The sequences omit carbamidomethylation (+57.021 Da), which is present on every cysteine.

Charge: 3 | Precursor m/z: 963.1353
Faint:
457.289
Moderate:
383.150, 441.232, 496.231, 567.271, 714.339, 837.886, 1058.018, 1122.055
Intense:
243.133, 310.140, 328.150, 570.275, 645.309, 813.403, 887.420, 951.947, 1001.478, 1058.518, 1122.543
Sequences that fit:
- MNHLAFVKDPDGYWVEVIQPTELEG, probability 0.90
Formula: C132H195N31O40S | Intensity explained: 94% | Protein match: Lactoylglutathione lyase (gloA, Q88GF8) | Protein positions: 151-175 | Observed mass: 2886.384 Da | Stretches of unproven order: M1-H3, K8-W14, P20-G25
Identified fragments: y6 = 645.309, b3 = 383.150, b4 = 496.231, b5 = 567.271, b6 = 714.339, b7 = 813.403, b14^2 = 837.886, b15^2 = 887.420, b16^2 = 951.947, b17^2 = 1001.478, b18^2 = 1058.018, b19^2 = 1122.055, int. EL = 243.133, int. PTE-18 = 310.140, int. PTE = 328.150, int. PTEL = 441.232, int. PTELE = 570.275, b18^2 iso1 = 1058.518

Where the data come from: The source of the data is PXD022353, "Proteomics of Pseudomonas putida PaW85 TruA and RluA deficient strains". Origin (species): Pseudomonas putida KT2440. Peptides were produced with trypsin as the protease. Instrument of acquisition: LTQ Orbitrap XL.